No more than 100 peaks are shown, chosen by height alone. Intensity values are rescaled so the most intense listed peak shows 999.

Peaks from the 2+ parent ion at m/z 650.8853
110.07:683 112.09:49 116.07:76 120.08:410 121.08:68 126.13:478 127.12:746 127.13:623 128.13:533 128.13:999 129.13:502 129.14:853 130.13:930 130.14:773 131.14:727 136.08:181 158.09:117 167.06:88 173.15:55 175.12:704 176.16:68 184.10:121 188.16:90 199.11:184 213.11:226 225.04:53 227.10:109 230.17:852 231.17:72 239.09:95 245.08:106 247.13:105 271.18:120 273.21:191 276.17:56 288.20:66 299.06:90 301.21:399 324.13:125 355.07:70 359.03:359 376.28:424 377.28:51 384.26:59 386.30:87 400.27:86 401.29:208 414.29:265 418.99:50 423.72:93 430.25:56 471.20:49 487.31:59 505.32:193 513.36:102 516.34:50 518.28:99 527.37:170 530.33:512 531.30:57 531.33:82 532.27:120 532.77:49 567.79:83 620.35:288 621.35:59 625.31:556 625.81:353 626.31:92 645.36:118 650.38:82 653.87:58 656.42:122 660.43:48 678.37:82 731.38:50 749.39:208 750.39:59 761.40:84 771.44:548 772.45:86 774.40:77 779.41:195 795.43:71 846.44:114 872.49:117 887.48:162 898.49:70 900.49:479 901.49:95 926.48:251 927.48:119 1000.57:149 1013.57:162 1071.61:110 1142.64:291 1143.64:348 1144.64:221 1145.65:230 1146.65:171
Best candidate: [TMT6plex]-ALLEDELLR (prob. 99%)
Mods: a TMT 6/10/11-plex tag on the N-terminus; Chemical formula: C55[13C]4H102N13[15N]O18; Precursor error: -3.1 ppm; Share of listed intensity explained: 59%; Cleavages seen: 8 of 8; Source protein: Synemin (SYNM, A0A9L0S1K2); Measured neutral mass: 1299.756 Da; Stretches of unproven order: none
Assignments:
Imm-R-NH3	112.09
tag reporter	126.13
tag reporter	127.12
tag reporter	127.13
tag reporter	128.13
tag reporter	128.13
tag reporter	129.13
tag reporter	129.14
tag reporter	130.13
tag reporter	130.14
tag reporter	131.14
y1-NH3+	158.09
y1+	175.12
whole tag	230.17
whole tag isotope	231.17
y2-NH3+	271.18
a1+	273.21
y2+	288.20
b1+	301.21
y3-NH3+	384.26
a2+	386.30
y3+	401.29
b2+	414.29
b3+	527.37
y4+	530.33
y4+ isotope	531.33
y5+	645.36
b4+	656.42
b5+	771.44
b5+ isotope	772.45
y6+	774.40
a6+	872.49
y7+	887.48
b6+	900.49
b6+ isotope	901.49
y8+	1000.57
b7+	1013.57

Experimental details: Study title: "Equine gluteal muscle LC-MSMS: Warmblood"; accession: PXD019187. This sample is of Equus caballus origin. Sample details: strain: Warmblood; material: gluteus medius muscle; mixed groups: myofibrillar myopathy and control horses in one TMT10 set; extract: RIPA buffer protein extract, tryptic peptides. Proteins were proteolysed with trypsin. Mass spectrometer used: Q Exactive HF.